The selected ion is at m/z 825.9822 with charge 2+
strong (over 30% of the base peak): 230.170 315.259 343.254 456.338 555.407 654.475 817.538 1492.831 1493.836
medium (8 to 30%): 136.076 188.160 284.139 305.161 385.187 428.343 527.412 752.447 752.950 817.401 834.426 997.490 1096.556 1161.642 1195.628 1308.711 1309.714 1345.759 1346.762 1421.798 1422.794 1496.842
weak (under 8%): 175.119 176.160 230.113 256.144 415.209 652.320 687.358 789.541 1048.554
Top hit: (+229.16)-LLVVYPWTQRF
Match probability: 0.99
Modifications: a TMT 6/10/11-plex tag on the N-terminus | Theoretical neutral mass: 1649.9496 Da | Error: +0.1 ppm | Cleavages seen: 5 of 10 | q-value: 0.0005 | Neutral mass: 1649.950 Da | Peptide ends: one end was not made by the enzyme
Peak annotations: y6 = 834.426, y7 = 997.490, y8 = 1096.556, y9 = 1195.628, y10 = 1308.711, b1 = 343.254, b2 = 456.338, b3 = 555.407, b4 = 654.475, b5 = 817.538, y2-NH3 = 305.161, y6-NH3 = 817.401, a1 = 315.259, a2 = 428.343, a3 = 527.412, a5 = 789.541, int. TQ = 230.113, int. PW-CO = 256.144, int. PW = 284.139, int. PWT = 385.187, imm(Y) = 136.076, intact tag = 230.170, y10 M+1 = 1309.714

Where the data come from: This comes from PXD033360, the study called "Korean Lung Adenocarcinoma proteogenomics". The sample comes from Homo sapiens. Cleavage enzyme: trypsin. Measured on Q Exactive (HCD).